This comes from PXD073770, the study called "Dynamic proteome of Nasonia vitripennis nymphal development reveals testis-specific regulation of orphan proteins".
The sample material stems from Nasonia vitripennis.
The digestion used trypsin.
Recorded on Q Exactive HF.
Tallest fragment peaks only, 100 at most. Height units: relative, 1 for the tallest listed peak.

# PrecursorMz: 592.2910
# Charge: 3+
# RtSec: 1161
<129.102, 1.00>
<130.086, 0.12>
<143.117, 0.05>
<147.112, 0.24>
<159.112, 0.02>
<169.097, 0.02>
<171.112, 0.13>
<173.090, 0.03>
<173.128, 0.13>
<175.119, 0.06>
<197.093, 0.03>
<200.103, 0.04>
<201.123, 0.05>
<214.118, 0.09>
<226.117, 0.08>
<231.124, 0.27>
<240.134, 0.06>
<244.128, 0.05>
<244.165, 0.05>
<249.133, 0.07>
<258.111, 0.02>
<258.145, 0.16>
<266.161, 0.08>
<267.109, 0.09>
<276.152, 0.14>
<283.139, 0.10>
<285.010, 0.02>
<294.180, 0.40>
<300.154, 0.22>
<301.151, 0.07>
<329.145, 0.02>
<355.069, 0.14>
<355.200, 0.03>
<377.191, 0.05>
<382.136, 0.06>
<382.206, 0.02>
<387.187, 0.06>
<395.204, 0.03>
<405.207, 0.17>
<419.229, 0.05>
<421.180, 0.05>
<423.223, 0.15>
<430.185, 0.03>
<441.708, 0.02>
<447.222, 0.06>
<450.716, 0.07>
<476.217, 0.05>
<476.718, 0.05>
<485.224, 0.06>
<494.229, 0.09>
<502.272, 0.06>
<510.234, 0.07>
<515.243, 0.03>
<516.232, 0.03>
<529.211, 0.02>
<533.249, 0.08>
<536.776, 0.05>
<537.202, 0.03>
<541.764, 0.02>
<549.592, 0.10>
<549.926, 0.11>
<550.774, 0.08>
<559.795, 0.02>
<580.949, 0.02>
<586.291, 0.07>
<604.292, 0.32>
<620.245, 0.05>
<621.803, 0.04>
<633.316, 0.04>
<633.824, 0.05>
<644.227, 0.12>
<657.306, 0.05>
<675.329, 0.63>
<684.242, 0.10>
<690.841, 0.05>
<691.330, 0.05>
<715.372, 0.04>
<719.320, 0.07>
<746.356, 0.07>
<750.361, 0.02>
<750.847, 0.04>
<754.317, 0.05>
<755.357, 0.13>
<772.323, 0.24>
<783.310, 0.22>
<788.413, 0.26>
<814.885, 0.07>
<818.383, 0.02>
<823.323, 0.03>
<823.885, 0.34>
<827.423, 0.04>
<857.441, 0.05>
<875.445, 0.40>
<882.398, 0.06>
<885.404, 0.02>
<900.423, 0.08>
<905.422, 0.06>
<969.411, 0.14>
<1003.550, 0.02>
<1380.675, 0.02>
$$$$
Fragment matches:
  129.102 y1-H2O
  130.086 y1-NH3
  147.112 y1
  173.128 int SL-CO
  200.103 int AQ
  201.123 int SL
  244.128 int DK
  249.133 b2-NH3
  258.145 y2-H2O
  266.161 b2
  267.109 int HE
  276.152 y2
  329.145 int AQE
  377.191 b3-H2O
  382.136 int HED
  387.187 y3-H2O
  395.204 b3
  441.708 b7-H2O^2+
  450.716 b7^2+
  485.224 b8-H2O^2+
  494.229 b8^2+
  502.272 y9^2+
  510.234 b4
  515.243 y4-H2O
  516.232 y4-NH3
  533.249 y4
  541.764 b9-H2O^2+
  549.592 y14^3+
  549.926 y14^3+ isotope
  550.774 b9^2+
  559.795 y10^2+
  586.291 b10^2+
  604.292 y5
  621.803 b11^2+
  633.316 y11^2+
  657.306 b5
  675.329 y6
  690.841 y12^2+
  746.356 y13-H2O^2+
  750.361 b13^2+
  754.317 b6-H2O
  755.357 y13^2+
  772.323 b6
  788.413 y7
  814.885 b14^2+
  823.885 y14^2+
  857.441 y8-H2O
  875.445 y8
  882.398 b7-H2O
  900.423 b7
  1003.550 y9
  1380.675 y12
Proposed peptide: KHEDFDKSLAAQEEK
Assignment confidence: 99%
Mods: none; Calculated mass: 1773.8533 Da; Matched intensity: 63%; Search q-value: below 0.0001; Measured neutral mass: 1773.851 Da; Residues whose order the peaks leave open: Q12-E13